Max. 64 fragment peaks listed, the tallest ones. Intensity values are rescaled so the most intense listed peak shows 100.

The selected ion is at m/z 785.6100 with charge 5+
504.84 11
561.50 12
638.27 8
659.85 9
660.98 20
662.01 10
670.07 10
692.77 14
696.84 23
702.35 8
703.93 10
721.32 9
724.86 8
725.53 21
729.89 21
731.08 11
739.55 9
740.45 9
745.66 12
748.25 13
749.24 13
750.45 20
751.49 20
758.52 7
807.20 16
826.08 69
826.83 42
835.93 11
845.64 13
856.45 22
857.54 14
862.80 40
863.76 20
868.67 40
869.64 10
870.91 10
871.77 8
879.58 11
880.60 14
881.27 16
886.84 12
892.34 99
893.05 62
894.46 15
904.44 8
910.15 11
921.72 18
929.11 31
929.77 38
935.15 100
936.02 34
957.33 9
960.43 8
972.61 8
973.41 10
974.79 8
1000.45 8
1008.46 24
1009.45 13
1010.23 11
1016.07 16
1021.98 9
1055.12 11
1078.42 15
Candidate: LHEEEIQELQAQIQEQHVQIDVDVSKPDLTAALR isolated at M+1
Match confidence: fairly confident
Protein match: Vimentin (VIM, P08670)
Location: 237-270
Organism: Homo sapiens
Measured neutral mass: 3923.014 Da (M+1 peak)
Residues the ladder does not order: L1-E5, Q7-E8, I13-Q14, Q16-K26, P27-R34
Fragment assignments: 504.84 [b(8)^2], 561.50 [b(9)^2], 638.27 [b(5)], 660.98 [b(11)^2], 702.35 [y(19)^3], 724.86 [b(12)^2], 751.49 [b(6)], 826.08 [y(22)^3], 845.64 [b(14)^2], 856.45 [y(8)], 857.54 [y(8) 13C], 868.67 [y(23)^3], 892.34 [y(24)^3], 910.15 [b(15)^2], 935.15 [y(25)^3], 972.61 [y(26)^3], 1008.46 [b(8)], 1009.45 [b(8) 13C]

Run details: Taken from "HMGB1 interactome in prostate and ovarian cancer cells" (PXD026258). Sample origin: Homo sapiens. The sample: material: cancer cells. The digestion used trypsin. Fragmentation: CID; instrument: LTQ Orbitrap Velos. Low-resolution MS/MS; allow 0.5 m/z on fragment masses.